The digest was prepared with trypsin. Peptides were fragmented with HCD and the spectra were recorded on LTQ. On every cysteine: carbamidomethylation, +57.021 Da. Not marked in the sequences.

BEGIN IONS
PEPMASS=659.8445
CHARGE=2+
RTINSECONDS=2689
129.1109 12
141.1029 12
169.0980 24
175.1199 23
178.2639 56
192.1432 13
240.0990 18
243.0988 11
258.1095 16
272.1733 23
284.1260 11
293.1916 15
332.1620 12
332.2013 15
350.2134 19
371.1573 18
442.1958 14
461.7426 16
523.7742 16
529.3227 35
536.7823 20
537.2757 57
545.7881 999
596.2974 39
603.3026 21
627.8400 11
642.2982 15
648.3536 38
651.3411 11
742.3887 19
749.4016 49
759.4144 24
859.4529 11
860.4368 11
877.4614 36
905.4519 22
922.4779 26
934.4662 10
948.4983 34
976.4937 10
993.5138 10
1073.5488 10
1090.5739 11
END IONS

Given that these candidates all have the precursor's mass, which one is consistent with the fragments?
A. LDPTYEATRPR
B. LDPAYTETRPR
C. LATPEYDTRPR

Answer: B
The b and y ion matches total 7 for A, 10 for B and 4 for C.

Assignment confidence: 99%
Peak identities: 141.1029 int PA-CO, 169.0980 int PA, 175.1199 y1, 272.1733 y2, 284.1260 int DPA, 332.1620 int PAY, 461.7426 y7²⁺, 529.3227 y4, 536.7823 y9-H2O²⁺, 537.2757 y9-NH3²⁺, 545.7881 y9²⁺, 603.3026 y10²⁺, 742.3887 y6-NH3, 759.4144 y6, 905.4519 y7-NH3, 922.4779 y7, 976.4937 y8-NH3, 993.5138 y8, 1073.5488 y9-NH3, 1090.5739 y9